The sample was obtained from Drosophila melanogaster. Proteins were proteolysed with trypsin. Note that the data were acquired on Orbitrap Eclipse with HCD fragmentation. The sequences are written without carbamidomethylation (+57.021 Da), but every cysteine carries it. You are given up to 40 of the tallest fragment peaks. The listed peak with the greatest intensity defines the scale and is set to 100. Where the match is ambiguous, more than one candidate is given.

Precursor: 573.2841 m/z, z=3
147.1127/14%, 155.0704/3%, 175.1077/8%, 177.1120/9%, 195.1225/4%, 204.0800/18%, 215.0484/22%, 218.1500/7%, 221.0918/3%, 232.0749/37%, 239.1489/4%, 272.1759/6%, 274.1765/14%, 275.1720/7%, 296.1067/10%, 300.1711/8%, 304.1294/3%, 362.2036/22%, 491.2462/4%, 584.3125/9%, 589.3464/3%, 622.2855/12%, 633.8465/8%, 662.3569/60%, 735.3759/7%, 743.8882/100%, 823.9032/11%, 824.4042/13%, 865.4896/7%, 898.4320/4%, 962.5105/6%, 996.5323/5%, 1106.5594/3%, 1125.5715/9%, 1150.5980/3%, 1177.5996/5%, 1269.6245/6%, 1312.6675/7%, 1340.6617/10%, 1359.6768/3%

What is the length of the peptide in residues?
A total of 15 residues.

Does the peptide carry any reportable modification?
No modification to report.

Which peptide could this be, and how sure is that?
ACYGVLRYIMESGAK
Probability correct: 99%
Not ruled out: n/a

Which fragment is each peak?
147.11 (y(1)), 218.15 (y(2)), 275.17 (y(3)), 362.20 (y(4)), 491.25 (y(5)), 622.29 (y(6)), 735.38 (y(7)), 898.43 (y(8)), 584.31 (y(10)^2), 633.85 (y(11)^2), 662.36 (y(12)^2), 743.89 (y(13)^2), 823.90 (y(14)^2), 232.07 (b(2)), 1150.60 (y(10)-NH3), 204.08 (a(2)), 221.09 (int. YG), 824.40 (y(14)^2+i)

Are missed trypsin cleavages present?
Yes: after R7 (1 in all).

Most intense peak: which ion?
The ion at m/z 743.8882 is y(13)^2, corresponding to the last 13 residues (YGVLRYIMESGAK), charge 2+.

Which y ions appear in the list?
y1, y2, y3, y4, y5, y6, y7, y8, y10, y11, y12, y13 and y14.